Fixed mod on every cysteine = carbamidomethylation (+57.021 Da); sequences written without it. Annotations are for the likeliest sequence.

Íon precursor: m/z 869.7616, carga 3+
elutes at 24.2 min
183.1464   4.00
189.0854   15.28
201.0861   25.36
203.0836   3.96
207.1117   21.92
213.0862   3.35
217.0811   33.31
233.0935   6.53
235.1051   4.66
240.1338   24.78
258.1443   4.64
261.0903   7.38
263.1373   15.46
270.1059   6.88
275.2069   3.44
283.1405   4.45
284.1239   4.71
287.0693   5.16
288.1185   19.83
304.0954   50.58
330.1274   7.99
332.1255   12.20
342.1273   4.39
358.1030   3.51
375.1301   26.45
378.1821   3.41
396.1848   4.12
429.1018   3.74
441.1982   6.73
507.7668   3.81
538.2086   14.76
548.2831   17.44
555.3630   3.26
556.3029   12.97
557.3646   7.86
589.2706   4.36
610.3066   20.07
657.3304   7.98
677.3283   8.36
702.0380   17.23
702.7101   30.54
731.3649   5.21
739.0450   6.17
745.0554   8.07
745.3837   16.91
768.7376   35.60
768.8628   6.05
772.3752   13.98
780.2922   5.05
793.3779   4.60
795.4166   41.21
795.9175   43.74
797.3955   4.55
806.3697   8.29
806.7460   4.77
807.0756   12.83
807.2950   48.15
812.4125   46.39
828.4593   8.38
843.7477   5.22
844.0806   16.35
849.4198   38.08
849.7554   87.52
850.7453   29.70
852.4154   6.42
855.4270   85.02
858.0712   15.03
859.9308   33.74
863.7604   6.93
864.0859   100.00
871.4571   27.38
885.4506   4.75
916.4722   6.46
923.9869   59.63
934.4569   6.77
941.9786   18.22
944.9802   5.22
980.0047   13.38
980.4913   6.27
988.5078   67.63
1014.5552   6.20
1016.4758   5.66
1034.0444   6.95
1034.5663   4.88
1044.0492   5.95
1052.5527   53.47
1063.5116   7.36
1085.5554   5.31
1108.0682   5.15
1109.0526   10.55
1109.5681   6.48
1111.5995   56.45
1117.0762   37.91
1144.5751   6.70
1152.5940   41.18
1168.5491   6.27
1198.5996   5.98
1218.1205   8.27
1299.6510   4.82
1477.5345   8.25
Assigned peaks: 548.2831: y4+ | 677.3283: y5+ | 806.3697: y6+ | 934.4569: y7+ | 1063.5116: y8+ | 610.3066: y9++ | 731.3649: y11++ | 795.4166: y12++ | 859.9308: y13++ | 923.9869: y14++ | 988.5078: y15++ | 1052.5527: y16++ | 1117.0762: y17++ | 745.0554: y17+++ | 1152.5940: y18++ | 1218.1205: y19++ | 812.4125: y19+++ | 304.0954: b2+ | 375.1301: b3+ | 1044.0492: y16-NH3++ | 1108.0682: y17-H2O++ | 863.7604: parent-H2O+++ | 864.0859: parent-NH3+++ | 332.1255: internal-MAE | 745.3837: y17+++ isotope | 795.9175: y12++ isotope
First choice: [Carbamyl]-EMAEKEKEKIEREKEELMER
Estimated confidence: confident
Mods: carbamylation on the N-terminus
Calculated mass: 2606.2680 Da
Precursor mass error: -1.9 ppm
Source protein: Moesin (MSN, P26038)
Position in protein: 331-350
Species: Homo sapiens
Stretches of unproven order: I10-E11, L17-R20

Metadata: The sample originates from Homo sapiens. Protein cleavage by trypsin. MS2 fragmentation method: HCD.